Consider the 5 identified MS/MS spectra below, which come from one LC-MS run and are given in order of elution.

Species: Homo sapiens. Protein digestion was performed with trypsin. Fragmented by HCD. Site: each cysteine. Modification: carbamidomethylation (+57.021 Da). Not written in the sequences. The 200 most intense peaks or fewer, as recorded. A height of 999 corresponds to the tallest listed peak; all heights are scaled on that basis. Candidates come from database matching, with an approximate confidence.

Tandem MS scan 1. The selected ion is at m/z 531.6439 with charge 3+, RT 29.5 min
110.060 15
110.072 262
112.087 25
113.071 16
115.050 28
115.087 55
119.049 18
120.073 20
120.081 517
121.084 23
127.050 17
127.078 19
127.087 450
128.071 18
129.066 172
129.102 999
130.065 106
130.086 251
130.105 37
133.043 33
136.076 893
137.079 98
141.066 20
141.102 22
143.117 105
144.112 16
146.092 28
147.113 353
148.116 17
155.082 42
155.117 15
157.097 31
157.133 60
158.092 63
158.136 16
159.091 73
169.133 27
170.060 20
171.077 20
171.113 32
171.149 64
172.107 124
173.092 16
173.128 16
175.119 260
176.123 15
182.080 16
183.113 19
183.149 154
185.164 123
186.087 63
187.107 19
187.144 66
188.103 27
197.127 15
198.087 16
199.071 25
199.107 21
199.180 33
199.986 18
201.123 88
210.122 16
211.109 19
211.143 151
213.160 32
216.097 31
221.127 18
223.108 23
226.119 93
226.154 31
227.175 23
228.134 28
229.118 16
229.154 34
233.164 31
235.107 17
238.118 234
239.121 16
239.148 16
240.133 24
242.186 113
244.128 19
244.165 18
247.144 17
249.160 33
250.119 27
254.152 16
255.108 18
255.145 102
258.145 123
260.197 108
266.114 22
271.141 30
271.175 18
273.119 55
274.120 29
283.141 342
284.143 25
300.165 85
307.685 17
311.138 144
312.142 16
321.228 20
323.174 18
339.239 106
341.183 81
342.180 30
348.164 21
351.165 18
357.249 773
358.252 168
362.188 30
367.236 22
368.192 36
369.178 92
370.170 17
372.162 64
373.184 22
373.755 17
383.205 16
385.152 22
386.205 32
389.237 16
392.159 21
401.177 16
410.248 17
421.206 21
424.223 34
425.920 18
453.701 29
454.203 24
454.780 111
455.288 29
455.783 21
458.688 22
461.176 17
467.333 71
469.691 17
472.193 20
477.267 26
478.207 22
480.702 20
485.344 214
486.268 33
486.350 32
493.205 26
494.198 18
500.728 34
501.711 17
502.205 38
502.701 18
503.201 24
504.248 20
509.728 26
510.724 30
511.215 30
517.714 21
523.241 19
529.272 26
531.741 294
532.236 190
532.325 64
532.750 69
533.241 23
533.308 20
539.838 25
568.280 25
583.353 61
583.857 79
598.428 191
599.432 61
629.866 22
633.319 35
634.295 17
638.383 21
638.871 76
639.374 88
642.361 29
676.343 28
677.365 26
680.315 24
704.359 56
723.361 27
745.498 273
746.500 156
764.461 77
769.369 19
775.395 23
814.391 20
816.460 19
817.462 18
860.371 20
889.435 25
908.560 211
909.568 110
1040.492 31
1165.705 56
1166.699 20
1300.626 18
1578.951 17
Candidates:
  [+43.0058]-GAKQSGLYFIKPLK [95%]
Monoisotopic mass: 1591.9086 Da | Precursor mass error: +0.8 ppm
Labelled peaks: y1 147.113; y2 260.197; y3 357.249; y4 485.344; y5 598.428; y6 745.498; y7 908.560; y7++ 454.780; y9++ 539.838; y10 1165.705; y10++ 583.353; b3 300.165; y1-H2O 129.102; y1-NH3 130.086; y2-H2O 242.186; y3-H2O 339.239; y4-H2O 467.333; y11-H2O++ 638.383; y11-NH3++ 638.871; b3-NH3 283.141; int. GL-CO 143.117; int. GL 171.113; int. PL-CO 183.149; int. QS-CO 188.103; int. QS-H2O 198.087; int. PL 211.143; int. QS 216.097; int. KP 226.154; int. SGL-H2O 240.133; int. QSG-H2O 255.108; int. SGL 258.145; int. QSG 273.119; int. YF 311.138; int. QSGL 386.205; int. SGLY 421.206; int. LYF 424.223; immonium F 120.081; immonium Y 136.076; immonium F isotope 121.084; y1-H2O isotope 130.105; immonium Y isotope 137.079; y1 isotope 148.116; b3-NH3 isotope 284.143; int. YF isotope 312.142; y3 isotope 358.252; y4 isotope 486.350; y10++ isotope 583.857; y5 isotope 599.432; y11-NH3++ isotope 639.374; y6 isotope 746.500; y7 isotope 909.568; y10 isotope 1166.699

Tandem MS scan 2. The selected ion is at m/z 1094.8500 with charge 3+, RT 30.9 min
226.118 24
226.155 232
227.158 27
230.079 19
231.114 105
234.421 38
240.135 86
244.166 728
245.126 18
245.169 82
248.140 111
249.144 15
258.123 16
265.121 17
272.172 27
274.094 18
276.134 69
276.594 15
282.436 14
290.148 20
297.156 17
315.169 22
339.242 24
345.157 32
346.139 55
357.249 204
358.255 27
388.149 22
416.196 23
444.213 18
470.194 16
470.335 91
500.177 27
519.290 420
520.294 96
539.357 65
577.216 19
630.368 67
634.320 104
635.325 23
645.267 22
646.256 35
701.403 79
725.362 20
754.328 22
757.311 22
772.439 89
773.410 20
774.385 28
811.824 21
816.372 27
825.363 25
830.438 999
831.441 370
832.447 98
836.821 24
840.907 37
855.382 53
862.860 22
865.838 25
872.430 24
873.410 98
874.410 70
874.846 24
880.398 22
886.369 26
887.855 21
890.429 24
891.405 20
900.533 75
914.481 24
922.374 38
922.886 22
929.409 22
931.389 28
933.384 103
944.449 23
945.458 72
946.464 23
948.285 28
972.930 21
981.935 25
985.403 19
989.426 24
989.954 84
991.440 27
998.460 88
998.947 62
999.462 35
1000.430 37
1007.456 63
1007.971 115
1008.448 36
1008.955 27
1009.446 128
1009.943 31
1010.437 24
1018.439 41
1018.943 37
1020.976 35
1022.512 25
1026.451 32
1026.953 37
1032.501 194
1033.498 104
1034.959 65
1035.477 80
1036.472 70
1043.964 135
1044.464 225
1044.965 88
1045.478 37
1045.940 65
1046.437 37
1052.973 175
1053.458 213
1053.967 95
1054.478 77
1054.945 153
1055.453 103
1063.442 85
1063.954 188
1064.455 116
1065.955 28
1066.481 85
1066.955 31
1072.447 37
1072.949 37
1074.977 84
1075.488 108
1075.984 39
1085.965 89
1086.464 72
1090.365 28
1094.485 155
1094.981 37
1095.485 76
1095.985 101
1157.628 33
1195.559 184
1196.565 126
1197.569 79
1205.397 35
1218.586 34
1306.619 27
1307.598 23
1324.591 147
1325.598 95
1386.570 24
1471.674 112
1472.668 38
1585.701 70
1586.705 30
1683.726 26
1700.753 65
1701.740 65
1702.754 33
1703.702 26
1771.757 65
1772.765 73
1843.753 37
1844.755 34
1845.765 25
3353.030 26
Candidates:
  QFSANDKVYTVEKADNFEYSDPVDGSISR as its M+1 isotope [90%]
Monoisotopic mass: 3280.5160 Da
Labelled peaks: y5 519.290; y6 634.320; y8 830.438; y9 945.458; y10 1032.501; y11 1195.559; y12 1324.591; y13 1471.674; y14 1585.701; y15 1700.753; y16 1771.757; b2 276.134; b8 890.429; y2-NH3 245.126; y12-NH3 1307.598; y15-NH3 1683.726; b2-H2O 258.123; b3-H2O 345.157; b3-NH3 346.139; b4-H2O 416.196; b6-H2O 645.267; b6-NH3 646.256; b8-H2O 872.430; b8-NH3 873.410; b9-H2O 1035.477; a2 248.140; int. KAD 315.169; int. SAND 388.149; int. EKAD 444.213; a2 isotope 249.144; y5 isotope 520.294; y6 isotope 635.325; y8 isotope 831.441; y8 2nd isotope 832.447; b8-NH3 isotope 874.410; y9 isotope 946.464; y10 isotope 1033.498; b9-H2O isotope 1036.472; y11 isotope 1196.565; y11 2nd isotope 1197.569; y12 isotope 1325.598; y13 isotope 1472.668; y14 isotope 1586.705; y16 isotope 1772.765

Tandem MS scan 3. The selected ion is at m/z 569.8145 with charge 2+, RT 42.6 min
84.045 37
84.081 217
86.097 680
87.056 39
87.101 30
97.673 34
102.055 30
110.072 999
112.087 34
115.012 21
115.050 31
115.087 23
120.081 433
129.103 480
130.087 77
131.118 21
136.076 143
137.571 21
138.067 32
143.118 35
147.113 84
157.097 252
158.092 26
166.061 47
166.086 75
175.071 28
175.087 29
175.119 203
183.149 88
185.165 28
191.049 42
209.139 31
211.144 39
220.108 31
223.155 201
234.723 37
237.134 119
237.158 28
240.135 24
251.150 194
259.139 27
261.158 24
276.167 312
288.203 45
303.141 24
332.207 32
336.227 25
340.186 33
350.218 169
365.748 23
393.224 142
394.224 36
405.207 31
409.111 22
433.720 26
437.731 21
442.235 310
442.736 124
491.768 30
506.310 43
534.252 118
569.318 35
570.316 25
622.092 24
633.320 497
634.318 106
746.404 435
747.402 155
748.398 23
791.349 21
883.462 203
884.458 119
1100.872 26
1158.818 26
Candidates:
  [+43.0058]-IVHLVEETR [99%]
Monoisotopic mass: 1137.6142 Da | Precursor mass error: +0.2 ppm
Labelled peaks: y1 175.119; y2 276.167; y3 405.207; y4 534.252; y5 633.320; y6 746.404; y7 883.462; y7++ 442.235; y8++ 491.768; b1 157.097; b3 393.224; b4 506.310; y1-NH3 158.092; y2-NH3 259.139; y7-NH3++ 433.720; a1 129.103; int. VH-CO 209.139; int. HL-CO 223.155; int. VH 237.134; int. HL 251.150; int. VHL 350.218; immonium E-H2O 84.045; immonium L/I 86.097; immonium E 102.055; immonium H 110.072; immonium R-NH3 112.087; immonium L/I isotope 87.101; b3 isotope 394.224; y7++ isotope 442.736; y5 isotope 634.318; y6 isotope 747.402; y7 isotope 884.458

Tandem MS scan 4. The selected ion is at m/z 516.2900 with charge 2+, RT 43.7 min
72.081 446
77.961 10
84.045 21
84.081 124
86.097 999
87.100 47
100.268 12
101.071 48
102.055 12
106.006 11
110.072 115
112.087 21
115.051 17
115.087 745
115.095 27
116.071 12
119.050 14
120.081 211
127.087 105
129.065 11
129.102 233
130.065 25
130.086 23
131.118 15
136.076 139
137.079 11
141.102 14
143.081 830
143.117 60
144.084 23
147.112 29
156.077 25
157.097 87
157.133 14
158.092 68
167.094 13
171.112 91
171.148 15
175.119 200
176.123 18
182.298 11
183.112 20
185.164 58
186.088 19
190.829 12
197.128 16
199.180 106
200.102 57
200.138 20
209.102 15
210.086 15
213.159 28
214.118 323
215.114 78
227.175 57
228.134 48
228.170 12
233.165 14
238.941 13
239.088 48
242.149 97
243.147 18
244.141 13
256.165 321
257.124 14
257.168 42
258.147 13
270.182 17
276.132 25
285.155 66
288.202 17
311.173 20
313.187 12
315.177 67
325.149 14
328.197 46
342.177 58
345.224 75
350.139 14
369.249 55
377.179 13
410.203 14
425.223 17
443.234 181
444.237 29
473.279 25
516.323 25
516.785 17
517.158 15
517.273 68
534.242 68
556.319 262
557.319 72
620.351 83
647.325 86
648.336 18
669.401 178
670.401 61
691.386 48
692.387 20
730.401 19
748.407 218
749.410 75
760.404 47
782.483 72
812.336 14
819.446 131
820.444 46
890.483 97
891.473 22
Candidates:
  [+42.0106]-VAAGAFQGLR [90%]
Monoisotopic mass: 1030.5560 Da | Precursor mass error: +9.2 ppm
Labelled peaks: y1 175.119; y2 288.202; y3 345.224; y4 473.279; y5 620.351; y6 691.386; y7 748.407; y8 819.446; y9 890.483; y1-NH3 158.092; y3-NH3 328.197; a3 256.165; int. AAG 200.102; int. GAF 276.132; immonium V 72.081; immonium Q-NH3 84.045; immonium L/I 86.097; immonium Q 101.071; immonium R-NH3 112.087; immonium F 120.081; immonium L/I isotope 87.100; y1 isotope 176.123; a3 isotope 257.168; y6 isotope 692.387; y7 isotope 749.410; y8 isotope 820.444

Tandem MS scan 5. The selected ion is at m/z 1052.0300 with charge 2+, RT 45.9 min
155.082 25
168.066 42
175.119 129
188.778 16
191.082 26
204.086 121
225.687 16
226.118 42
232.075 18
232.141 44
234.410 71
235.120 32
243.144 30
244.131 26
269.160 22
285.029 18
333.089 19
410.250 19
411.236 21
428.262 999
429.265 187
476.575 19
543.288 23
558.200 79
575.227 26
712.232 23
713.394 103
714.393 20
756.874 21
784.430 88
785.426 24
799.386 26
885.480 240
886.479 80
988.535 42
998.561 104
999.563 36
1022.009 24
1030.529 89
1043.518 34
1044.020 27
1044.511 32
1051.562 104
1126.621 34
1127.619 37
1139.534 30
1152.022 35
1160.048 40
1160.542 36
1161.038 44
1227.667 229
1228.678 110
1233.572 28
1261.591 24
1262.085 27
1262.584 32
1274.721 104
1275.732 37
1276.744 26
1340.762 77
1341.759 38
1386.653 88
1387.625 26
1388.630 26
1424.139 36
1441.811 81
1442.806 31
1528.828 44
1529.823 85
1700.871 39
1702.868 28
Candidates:
  [+43.0058]-KACGDSTLTQITAGLDPVGR [99%]
Monoisotopic mass: 2102.0426 Da | Precursor mass error: +1.3 ppm
Labelled peaks: y1 175.119; y2 232.141; y4 428.262; y5 543.288; y7 713.394; y8 784.430; y9 885.480; y10 998.561; y11 1126.621; y12 1227.667; y13 1340.762; y14 1441.811; y15 1528.828; y17 1700.871; b2 243.144; b5 575.227; y4-H2O 410.250; y4-NH3 411.236; b2-NH3 226.118; b5-NH3 558.200; parent-NH3++ 1043.518; int. AC 232.075; int. CGD 333.089; y4 isotope 429.265; y7 isotope 714.393; y9 isotope 886.479; y10 isotope 999.563; parent-NH3++ isotope 1044.020; y11 isotope 1127.619; y12 isotope 1228.678; y13 isotope 1341.759; y14 isotope 1442.806